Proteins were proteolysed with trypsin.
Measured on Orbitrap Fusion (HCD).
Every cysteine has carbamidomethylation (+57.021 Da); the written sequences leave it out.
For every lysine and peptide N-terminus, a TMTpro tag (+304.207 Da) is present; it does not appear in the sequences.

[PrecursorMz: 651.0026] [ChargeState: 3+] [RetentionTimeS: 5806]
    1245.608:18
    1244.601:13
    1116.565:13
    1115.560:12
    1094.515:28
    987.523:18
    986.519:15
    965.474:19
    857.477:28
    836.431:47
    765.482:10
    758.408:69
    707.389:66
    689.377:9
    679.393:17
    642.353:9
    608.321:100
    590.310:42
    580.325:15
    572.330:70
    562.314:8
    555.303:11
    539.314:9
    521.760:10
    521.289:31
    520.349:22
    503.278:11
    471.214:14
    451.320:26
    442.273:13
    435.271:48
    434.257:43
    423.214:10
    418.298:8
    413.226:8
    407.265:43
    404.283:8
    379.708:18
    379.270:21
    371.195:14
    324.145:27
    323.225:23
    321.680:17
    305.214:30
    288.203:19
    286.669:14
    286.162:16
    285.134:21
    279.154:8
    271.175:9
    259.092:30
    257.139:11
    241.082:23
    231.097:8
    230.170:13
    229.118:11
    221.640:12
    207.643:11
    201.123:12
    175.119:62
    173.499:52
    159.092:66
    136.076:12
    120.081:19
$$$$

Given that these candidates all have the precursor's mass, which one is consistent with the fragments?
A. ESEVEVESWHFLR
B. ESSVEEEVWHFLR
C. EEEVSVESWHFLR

Answer: B (ESSVEEEVWHFLR). Per candidate, the matched b and y ions number 9 for A, 18 for B and 8 for C.

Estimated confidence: confident
Explained peaks: {"immonium F": 120.081, "immonium W": 159.092, "y1+": 175.119, "int. VE-CO": 201.123, "int. VE": 229.118, "int. EE-CO": 231.097, "int. EE-H2O": 241.082, "int. HF-CO": 257.139, "int. EE": 259.092, "y2-NH3+": 271.175, "int. HF": 285.134, "y4++": 286.669, "y2+": 288.203, "whole tag": 305.214, "int. WH": 324.145, "y5-NH3++": 371.195, "y5++": 379.708, "int. VWH": 423.214, "b1+": 434.257, "y3+": 435.271, "int. WHF": 471.214, "b2-H2O+": 503.278, "b2+": 521.289, "y4-NH3+": 555.303, "y4+": 572.330, "a3+": 580.325, "b3-H2O+": 590.310, "b3+": 608.321, "a4+": 679.393, "b4-H2O+": 689.377, "b4+": 707.389, "y5+": 758.408, "b5+": 836.431, "y6+": 857.477, "b6+": 965.474, "y7+": 986.519, "y7+ isotope": 987.523, "b7+": 1094.515, "y8+": 1115.560, "y8+ isotope": 1116.565, "y9+": 1244.601, "y9+ isotope": 1245.608}